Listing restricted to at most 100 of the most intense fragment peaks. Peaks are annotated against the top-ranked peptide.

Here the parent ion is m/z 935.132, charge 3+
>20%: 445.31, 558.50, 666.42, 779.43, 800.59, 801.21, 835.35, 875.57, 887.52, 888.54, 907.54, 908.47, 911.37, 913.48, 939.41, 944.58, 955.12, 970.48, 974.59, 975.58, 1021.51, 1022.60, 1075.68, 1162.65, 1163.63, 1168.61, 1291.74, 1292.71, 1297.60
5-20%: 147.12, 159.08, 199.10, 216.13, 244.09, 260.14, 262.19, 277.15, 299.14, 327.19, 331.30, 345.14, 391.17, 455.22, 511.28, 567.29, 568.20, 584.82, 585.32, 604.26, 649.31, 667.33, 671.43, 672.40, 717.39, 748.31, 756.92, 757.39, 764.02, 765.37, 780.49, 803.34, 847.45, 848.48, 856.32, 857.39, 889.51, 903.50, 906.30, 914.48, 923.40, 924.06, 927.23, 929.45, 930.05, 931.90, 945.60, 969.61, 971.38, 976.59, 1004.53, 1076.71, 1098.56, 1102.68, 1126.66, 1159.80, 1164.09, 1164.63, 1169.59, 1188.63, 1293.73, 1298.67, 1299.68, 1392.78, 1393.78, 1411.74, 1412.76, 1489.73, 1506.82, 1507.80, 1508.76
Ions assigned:
| m/z | ion |
|---|---|
| 1162.65 | y11 |
| 1163.63 | y11 M+1 |
| 907.54 | b8 |
| 1021.51 | b9 |
| 779.43 | b7 |
| 887.52 | y8 |
| 666.42 | b6 |
| 974.59 | y9 |
| 1291.74 | y12 |
| 1297.60 | b11 |
| 908.47 | b8 M+1 |
| 1292.71 | y12 M+1 |
| 1075.68 | y10 |
| 975.58 | y9 M+1 |
| 888.54 | y8 M+1 |
| 1022.60 | b9 M+1 |
| 558.50 | y5 |
| 1168.61 | b10 |
| 445.31 | y4 |
| 800.59 | y7 |
| 1392.78 | y13 |
| 1298.67 | b11 M+1 |
| 780.49 | b7 M+1 |
| 667.33 | b6 M+1 |
| 756.92 | b13 2+ |
| 331.30 | y3 |
| 584.82 | b10 2+ |
| 511.28 | b9 2+ |
| 671.43 | y6 |
| 929.45 | prec-H2O 3+ |
| 1169.59 | b10 M+1 |
| 567.29 | b5 |
| 147.12 | y1 |
| 1393.78 | y13 M+1 |
| 1076.71 | y10 M+1 |
| 1411.74 | b12 |
| 1489.73 | y14-NH3 |
| 1412.76 | b12 M+1 |
| 649.31 | b6-NH3 or b11 2+ |
| 1506.82 | y14 |
| 260.14 | y2 |
Likeliest peptide: SNIHDVLQNFENTESTSSEIINALK
Conf.: very strong, 99%
Modified residues: none
Formula: C119H191N33O45
Intensity explained: 52%
Bonds covered: 20 of 24
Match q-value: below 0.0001
Precursor neutral mass: 2802.374 Da
Order not fixed by the main ion series: S1-D5

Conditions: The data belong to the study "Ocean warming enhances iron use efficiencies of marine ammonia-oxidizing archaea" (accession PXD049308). Species sampled: Nitrosopumilus maritimus SCM1. Sample conditions: strain: SCM1; material: whole cells; medium: trace metal clean medium with 1 mM ammonia. Enzyme: trypsin. The spectra were recorded on Orbitrap Fusion. Fragments were measured at unit resolution, so match them within 0.5 m/z.